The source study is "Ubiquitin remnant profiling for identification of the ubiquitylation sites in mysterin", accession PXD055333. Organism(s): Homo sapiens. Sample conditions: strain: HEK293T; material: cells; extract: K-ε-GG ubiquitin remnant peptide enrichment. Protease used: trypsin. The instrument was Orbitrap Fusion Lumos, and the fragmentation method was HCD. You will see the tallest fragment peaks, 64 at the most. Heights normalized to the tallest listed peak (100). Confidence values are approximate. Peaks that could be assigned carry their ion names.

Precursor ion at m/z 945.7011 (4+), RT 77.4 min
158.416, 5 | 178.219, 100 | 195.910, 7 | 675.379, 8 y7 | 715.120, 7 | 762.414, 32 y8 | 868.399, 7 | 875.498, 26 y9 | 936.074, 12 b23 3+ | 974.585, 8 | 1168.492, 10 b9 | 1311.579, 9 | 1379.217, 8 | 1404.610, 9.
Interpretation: EAMEHPYFYPVVK[GG]EQSQPC[Carbamidomethyl]ADNAVLSSGLTAAR [0.60]
Neutral mass: 3778.775 Da